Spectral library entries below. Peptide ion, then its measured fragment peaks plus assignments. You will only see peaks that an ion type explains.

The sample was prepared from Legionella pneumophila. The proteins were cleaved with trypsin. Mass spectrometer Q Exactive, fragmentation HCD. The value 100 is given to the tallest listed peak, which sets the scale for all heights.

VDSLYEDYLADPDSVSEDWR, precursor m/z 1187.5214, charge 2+
[
136.076 ... 14 "Y immonium"
159.092 ... 3 "W immonium"
175.119 ... 10 "y1"
201.123 ... 5 "int SL"
215.103 ... 5 "b2"
249.160 ... 3 "int LY-CO"
277.154 ... 4 "int LY"
279.097 ... 3 "int DY"
284.124 ... 12 "b3-H2O"
293.113 ... 6 "int YE"
298.139 ... 8 "int DSL-H2O"
302.134 ... 16 "b3"
316.150 ... 9 "int DSL"
346.176 ... 4 "int SLY-H2O"
361.198 ... 49 "y2"
364.186 ... 5 "int SLY"
387.224 ... 5 "a4"
392.181 ... 5 "int DYL"
397.208 ... 10 "b4-H2O"
408.140 ... 14 "int YED"
415.218 ... 7 "b4"
463.218 ... 4 "int DYLA"
476.225 ... 6 "y3"
479.214 ... 7 "int DSLY"
521.224 ... 5 "int LYED"
550.287 ... 5 "a5"
578.281 ... 6 "b5"
692.300 ... 21 "y5"
707.324 ... 4 "b6"
791.368 ... 3 "y6"
804.340 ... 4 "b7-H2O"
822.350 ... 7 "b7"
878.400 ... 23 "y7"
967.405 ... 3 "b8-H2O"
985.415 ... 5 "b8"
1090.480 ... 100 "y9"
1205.506 ... 31 "y10"
1276.544 ... 33 "y11"
1389.628 ... 15 "y12"
1552.692 ... 6 "y13"
1667.719 ... 6 "y14"
1796.763 ... 4 "y15"
]
Confidence: very strong, 99%

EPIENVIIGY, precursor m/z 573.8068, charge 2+
[
136.076 ... 48 "Y immonium"
171.113 ... 11 "int IG"
182.081 ... 100 "y1"
183.149 ... 6 "int PI-CO"
185.165 ... 15 "int VI-CO"
199.180 ... 10 "int II-CO"
209.092 ... 4 "b2-H2O"
211.144 ... 4 "int PI"
213.160 ... 15 "int VI"
215.139 ... 6 "int IE-CO"
227.103 ... 4 "b2"
227.175 ... 8 "int II"
239.102 ... 100 "y2"
243.134 ... 8 "int IE"
322.176 ... 4 "b3-H2O"
326.244 ... 4 "int VII"
327.202 ... 4 "int NVI"
340.186 ... 10 "b3"
343.161 ... 7 "int ENV"
352.186 ... 13 "y3"
357.177 ... 5 "int IEN"
451.219 ... 5 "b4-H2O"
454.229 ... 9 "int PIEN"
456.245 ... 8 "int IENV"
469.229 ... 4 "b4"
553.298 ... 16 "int PIENV"
565.261 ... 17 "b5-H2O"
583.272 ... 11 "b5"
654.346 ... 9 "a6"
664.330 ... 50 "b6-H2O"
665.310 ... 4 "b6-NH3"
666.382 ... 7 "int PIENVI"
682.341 ... 42 "b6"
777.414 ... 5 "b7-H2O"
778.396 ... 7 "b7-NH3"
795.425 ... 22 "b7"
]
Confidence: very strong, 99%